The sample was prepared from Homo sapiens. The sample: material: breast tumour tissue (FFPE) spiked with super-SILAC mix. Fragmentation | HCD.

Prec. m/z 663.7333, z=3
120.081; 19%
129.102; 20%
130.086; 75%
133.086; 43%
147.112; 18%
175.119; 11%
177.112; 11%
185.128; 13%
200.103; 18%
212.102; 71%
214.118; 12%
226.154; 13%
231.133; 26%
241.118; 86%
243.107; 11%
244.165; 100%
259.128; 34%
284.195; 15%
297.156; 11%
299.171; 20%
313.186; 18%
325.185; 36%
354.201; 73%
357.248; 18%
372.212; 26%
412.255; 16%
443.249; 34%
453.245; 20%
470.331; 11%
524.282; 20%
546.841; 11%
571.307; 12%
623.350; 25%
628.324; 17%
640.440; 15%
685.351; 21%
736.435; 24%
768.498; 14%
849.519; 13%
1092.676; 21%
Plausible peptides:
1) GVTIAQ[+0.9840]GGVLPNIQAVLLPK [secure, 99%]
PTMs: deamidation on Q6 | Matched intensity: 51% | Bonds covered: 10 of 19 | Residues the ladder does not order: G1-Q6, V9-L10, P11-I13, A15-V16
Peak annotations: y2 (244.165) | y1-17 (130.086) | internal LPN (325.185) | internal PNIQAV (623.350) | y10 (1092.676) | b8 (685.351) | internal PNIQA (524.282) | internal PNIQ (453.245) | a2 (129.102) | internal QAV (299.171) | internal IQA (313.186) | y3 (357.248) | y1 (147.112) | b7 (628.324) | internal IQAV (412.255) | internal AVL (284.195) | y6 (640.440) | y7 (768.498) | y2-18 (226.154) | internal GGV (214.118) | b6 (571.307) | y10^2+ (546.841) | y4 (470.331)